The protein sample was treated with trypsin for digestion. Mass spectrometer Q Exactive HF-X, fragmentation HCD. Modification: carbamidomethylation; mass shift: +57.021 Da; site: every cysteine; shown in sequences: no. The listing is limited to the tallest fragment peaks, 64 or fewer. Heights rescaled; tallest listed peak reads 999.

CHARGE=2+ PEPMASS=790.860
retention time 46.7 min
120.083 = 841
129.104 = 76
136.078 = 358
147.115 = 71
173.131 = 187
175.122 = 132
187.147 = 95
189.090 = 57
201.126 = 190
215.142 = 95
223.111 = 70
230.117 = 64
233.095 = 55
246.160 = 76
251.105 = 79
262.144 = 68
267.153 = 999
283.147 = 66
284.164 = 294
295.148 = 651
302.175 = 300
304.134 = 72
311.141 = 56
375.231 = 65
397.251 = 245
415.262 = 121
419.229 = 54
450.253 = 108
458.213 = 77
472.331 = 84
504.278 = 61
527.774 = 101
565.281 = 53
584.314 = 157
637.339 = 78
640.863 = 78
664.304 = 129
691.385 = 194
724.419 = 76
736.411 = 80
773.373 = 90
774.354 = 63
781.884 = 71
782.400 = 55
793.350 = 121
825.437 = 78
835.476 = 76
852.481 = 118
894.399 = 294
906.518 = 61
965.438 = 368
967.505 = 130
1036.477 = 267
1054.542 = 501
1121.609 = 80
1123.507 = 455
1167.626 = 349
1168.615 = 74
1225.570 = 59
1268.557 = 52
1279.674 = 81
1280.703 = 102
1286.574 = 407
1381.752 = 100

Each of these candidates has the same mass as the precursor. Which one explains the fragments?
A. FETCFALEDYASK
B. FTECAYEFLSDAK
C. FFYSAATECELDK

It is C, FFYSAATECELDK.

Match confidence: 99%
Assignments: [(120.083, "Imm-F"), (129.104, "y1-18"), (136.078, "Imm-Y"), (147.115, "y1"), (223.111, "int. YS-28"), (230.117, "int. SAA"), (233.095, "int. YS-18"), (251.105, "int. YS"), (262.144, "y2"), (267.153, "a2"), (283.147, "int. FY-28"), (295.148, "b2"), (311.141, "int. FY"), (375.231, "y3"), (458.213, "b3"), (504.278, "y4"), (664.304, "y5"), (793.350, "y6"), (894.399, "y7"), (965.438, "y8"), (1036.477, "y9"), (1123.507, "y10"), (1268.557, "y11-18"), (1286.574, "y11")]
Probable co-eluting peptide: SITIISDQHDLIAR (2+), giving y1 175.122, b2 201.126, y2 246.160, b3 302.175, b4 415.262, y4 472.331, y6 724.419, y7 852.481, y8 967.505, y9 1054.542, y10 1167.626